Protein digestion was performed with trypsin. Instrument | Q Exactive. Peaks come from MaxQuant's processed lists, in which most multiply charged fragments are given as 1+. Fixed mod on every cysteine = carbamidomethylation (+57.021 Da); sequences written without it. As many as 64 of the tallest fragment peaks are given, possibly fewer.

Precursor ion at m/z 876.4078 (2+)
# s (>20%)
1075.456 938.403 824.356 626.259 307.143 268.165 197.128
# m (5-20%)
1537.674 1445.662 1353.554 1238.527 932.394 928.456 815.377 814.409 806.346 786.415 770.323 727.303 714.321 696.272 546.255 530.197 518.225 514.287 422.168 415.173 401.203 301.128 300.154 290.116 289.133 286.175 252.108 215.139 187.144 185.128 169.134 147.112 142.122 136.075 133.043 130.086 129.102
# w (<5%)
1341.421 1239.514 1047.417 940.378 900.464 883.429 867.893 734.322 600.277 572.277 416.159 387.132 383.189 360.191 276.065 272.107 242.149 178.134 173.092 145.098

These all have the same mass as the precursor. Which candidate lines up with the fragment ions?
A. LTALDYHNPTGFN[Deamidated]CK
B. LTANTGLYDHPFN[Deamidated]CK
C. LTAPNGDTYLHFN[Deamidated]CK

The answer is A. b and y ions matched to peaks: 17 for A, 7 for B and 7 for C.

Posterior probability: 0.99
Peaks accounted for:
- y2, 307.143
- y7, 824.356
- b3-H2O, 268.165
- b2-H2O, 197.128
- y8, 938.403
- y9, 1075.456
- y5, 626.259
- b8, 928.456
- y3, 422.168
- y1-H2O, 129.102
- a2, 187.144
- y1, 147.112
- b2, 215.139
- int. HN, 252.108
- y11, 1353.554
- b7, 814.409
- b3, 286.175
- y1-NH3, 130.086
- y2-NH3, 290.116
- int. YH, 301.128
- Y immonium, 136.075
- b13-H2O²⁺, 714.321
- y10, 1238.527
- a7, 786.415
- int. ALD, 300.154
- int. TALD, 401.203
- int. YHN, 415.173
- y6, 727.303
- b5, 514.287
- int. PTGFN[Deamidated], 518.225
- y2-H2O, 289.133
- b13, 1445.662
- C(cam) immonium, 133.043
- y7-H2O, 806.346
- int. DYHN, 530.197
- y13, 1537.674
- int. AL, 185.128
- int. TA, 173.092
- precursor-NH3²⁺, 867.893
- int. TA-CO, 145.098
- int. N[Deamidated]C, 276.065
- int. DYH, 416.159